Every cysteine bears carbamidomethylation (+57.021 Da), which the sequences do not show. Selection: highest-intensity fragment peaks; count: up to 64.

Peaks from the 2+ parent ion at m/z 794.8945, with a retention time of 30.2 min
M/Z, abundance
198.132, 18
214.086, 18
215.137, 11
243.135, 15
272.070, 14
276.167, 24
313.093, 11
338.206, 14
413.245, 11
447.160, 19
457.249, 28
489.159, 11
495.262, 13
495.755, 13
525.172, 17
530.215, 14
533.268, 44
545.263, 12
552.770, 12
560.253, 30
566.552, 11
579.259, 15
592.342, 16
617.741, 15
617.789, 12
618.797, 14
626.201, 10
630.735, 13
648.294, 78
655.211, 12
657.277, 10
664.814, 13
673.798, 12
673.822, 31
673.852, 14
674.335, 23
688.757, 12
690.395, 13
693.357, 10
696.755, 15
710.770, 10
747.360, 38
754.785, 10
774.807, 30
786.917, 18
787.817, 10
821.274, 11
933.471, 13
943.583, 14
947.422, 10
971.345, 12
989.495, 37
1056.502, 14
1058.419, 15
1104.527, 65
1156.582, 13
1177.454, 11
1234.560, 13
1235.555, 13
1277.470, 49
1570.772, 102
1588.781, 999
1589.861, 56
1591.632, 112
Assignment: EILEDGGKVDQETR
Estimated probability: 99%
Elemental formula: C65H109N19O27
Calculated monoisotopic mass: 1587.7740 Da
Precursor mass error: +0.3 ppm
Matched intensity: 59%
Cleavages seen: 7 of 13
Observed mass: 1587.774 Da
Order taken from the database: E1-I2, L3-E4, G6-K8, Q11-E12, T13-R14
Marked peaks: 276.17 -> y2 | 533.27 -> y4 | 648.29 -> y5 | 747.36 -> y6 | 989.50 -> y9 | 495.26 -> y9(2+) | 1104.53 -> y10 | 552.77 -> y10(2+) | 673.82 -> y12(2+) | 243.14 -> b2 | 1056.50 -> b10 | 664.81 -> y12-H2O(2+) | 338.21 -> b3-H2O | 215.14 -> a2 | 1588.78 -> prec

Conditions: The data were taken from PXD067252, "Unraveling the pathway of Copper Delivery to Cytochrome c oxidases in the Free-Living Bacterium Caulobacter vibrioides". The origin of the sample is Caulobacter vibrioides NA1000. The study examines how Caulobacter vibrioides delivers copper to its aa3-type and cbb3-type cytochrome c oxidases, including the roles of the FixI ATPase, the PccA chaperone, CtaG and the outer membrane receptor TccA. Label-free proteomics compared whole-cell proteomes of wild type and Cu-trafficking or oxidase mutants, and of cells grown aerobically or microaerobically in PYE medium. Sample details: strain: NA1000; material: whole cells. The proteins had been digested by trypsin. Note that the instrument was timsTOF Pro.